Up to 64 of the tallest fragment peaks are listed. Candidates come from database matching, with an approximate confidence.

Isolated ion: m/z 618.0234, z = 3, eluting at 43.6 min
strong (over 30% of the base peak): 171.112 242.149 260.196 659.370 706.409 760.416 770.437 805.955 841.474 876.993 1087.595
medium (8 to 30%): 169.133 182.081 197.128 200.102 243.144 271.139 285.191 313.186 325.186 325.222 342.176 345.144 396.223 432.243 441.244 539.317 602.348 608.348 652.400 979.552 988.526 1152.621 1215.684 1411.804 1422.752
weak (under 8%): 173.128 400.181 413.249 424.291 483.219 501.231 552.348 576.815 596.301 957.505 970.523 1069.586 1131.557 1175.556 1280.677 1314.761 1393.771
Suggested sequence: VAAAGAPVKVDLTGGLGDIK [secure, 99%]
Molecular formula: C82H142N22O26; Theoretical neutral mass: 1851.0466 Da; Precursor error: +1.0 ppm; Cleavages seen: 15 of 19; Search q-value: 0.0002; From protein: Fatty acid synthase (MSMEI_4637, I7GCU8); Taxon: Mycolicibacterium smegmatis; Neutral mass: 1851.048 Da; Residues whose order the peaks leave open: G5-A6, G15-L16, G17-D18, I19-K20
Ions assigned:
169.133 internal PV-CO
171.112 b2
197.128 internal PV
200.102 internal AAG
242.149 b3
260.196 y2
271.139 internal AAAG
285.191 a4
313.186 b4
325.186 internal GAPV
325.222 internal PVK
413.249 a6
424.291 internal PVKV
432.243 y4
441.244 b6
539.317 internal PVKVD
602.348 y6
608.348 y12++
652.400 internal PVKVDL
659.370 y7
706.409 y14++
760.416 y8
770.437 y16++
805.955 y17++
841.474 y18++
876.993 y19++
970.523 y10-H2O
979.552 b11
988.526 y10
1069.586 y11-H2O
1087.595 y11
1215.684 y12
1314.761 y13
1411.804 y14

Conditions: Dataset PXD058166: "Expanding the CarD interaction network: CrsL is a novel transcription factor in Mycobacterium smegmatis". Biological source: Mycolicibacterium smegmatis. The sample: material: cells; genotype: CarD-FLAG; treatment: anhydrotetracycline induction; dose: 1 ng/mL anhydrotetracycline; time: exponential phase (6 h); medium: Middlebrook 7H9 with 0.2% glycerol and 0.05% Tween 80; extract: anti-FLAG immunoprecipitation eluate. The protease here was trypsin. The spectra come from Orbitrap Fusion Lumos, and fragmentation was by HCD.